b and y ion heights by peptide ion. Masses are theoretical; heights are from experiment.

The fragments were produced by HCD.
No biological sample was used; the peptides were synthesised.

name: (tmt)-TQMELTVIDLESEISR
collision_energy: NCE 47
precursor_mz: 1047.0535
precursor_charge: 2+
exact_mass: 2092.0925
data:
  175.1190: 920  # y1
  262.1510: 250  # y2
  331.2179: 850  # b1
  375.2350: 380  # y3
  459.2765: 1000  # b2
  504.2776: 70  # y4
  590.3170: 440  # b3
  591.3097: 510  # y5
  719.3596: 700  # b4
  720.3522: 560  # y6
  832.4436: 210  # b5
  833.4363: 460  # y7
  933.4913: 140  # b6
  1032.5597: 50  # b7
  1261.6635: 40  # y11

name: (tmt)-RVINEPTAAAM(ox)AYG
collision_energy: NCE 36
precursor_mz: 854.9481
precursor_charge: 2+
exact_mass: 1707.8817
data:
  239.1026: 120  # y2
  310.1397: 20  # y3
  386.2713: 40  # b1
  457.1751: 10  # y4
  485.3397: 20  # b2
  520.3085: 160  # b7²⁺
  555.8271: 450  # b8²⁺
  591.3456: 920  # b9²⁺
  598.4238: 30  # b3
  626.8642: 1000  # b10²⁺
  700.3819: 420  # b11²⁺
  712.4667: 40  # b4
  735.9005: 90  # b12²⁺
  841.5093: 140  # b5
  1039.6097: 30  # b7
  1110.6469: 60  # b8
  1181.6840: 90  # b9
  1252.7211: 120  # b10

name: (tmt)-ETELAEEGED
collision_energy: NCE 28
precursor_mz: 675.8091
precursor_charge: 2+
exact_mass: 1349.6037
data:
  134.0448: 60  # y1
  263.0874: 90  # y2
  320.1089: 160  # y3
  359.2128: 60  # b1
  449.1514: 180  # y4
  460.2605: 30  # b2
  578.1940: 40  # y5
  589.3031: 240  # b3
  649.2311: 20  # y6
  702.3871: 600  # b4
  773.4243: 930  # b5
  902.4669: 1000  # b6
  1031.5094: 600  # b7
  1088.5309: 270  # b8

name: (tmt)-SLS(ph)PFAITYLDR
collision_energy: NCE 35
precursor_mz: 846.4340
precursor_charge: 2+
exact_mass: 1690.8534
data:
  175.1190: 1000  # y1
  290.1459: 80  # y2
  317.2022: 460  # b1
  430.2863: 300  # b2
  566.2933: 90  # y4
  597.2847: 30  # b3
  667.3409: 130  # y5
  780.4250: 110  # y6
  841.4058: 40  # b5
  851.4622: 100  # y7
  912.4429: 70  # b6
  998.5306: 50  # y8
  1025.5270: 20  # b7
  1095.5834: 770  # y9

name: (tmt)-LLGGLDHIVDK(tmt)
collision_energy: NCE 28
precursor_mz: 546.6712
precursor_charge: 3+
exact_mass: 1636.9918
data:
  343.2543: 10  # b1
  376.2757: 110  # y1
  420.7607: 110  # y5²⁺
  456.3383: 10  # b2
  468.2792: 1000  # b7²⁺
  478.2741: 20  # y6²⁺
  491.3027: 250  # y2
  524.8213: 450  # b8²⁺
  570.3813: 20  # b4
  574.3555: 130  # b9²⁺
  590.3711: 690  # y3
  631.8690: 40  # b10²⁺
  648.3797: 10  # y10²⁺
  683.4653: 20  # b5
  703.4551: 140  # y4
  798.4922: 210  # b6
  935.5512: 30  # b7

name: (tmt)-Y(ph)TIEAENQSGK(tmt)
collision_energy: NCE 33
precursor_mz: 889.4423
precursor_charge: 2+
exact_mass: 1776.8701
data:
  376.2757: 350  # y1
  433.2972: 630  # y2
  473.1999: 640  # b1
  520.3292: 670  # y3
  574.2476: 440  # b2
  648.3878: 320  # y4
  687.3316: 490  # b3
  762.4307: 690  # y5
  816.3742: 1000  # b4
  887.4113: 490  # b5
  891.4733: 470  # y6
  962.5104: 880  # y7
  1016.4539: 500  # b6
  1091.5530: 530  # y8
  1130.4968: 240  # b7
  1204.6371: 180  # y9
  1258.5554: 240  # b8
  1305.6848: 330  # y10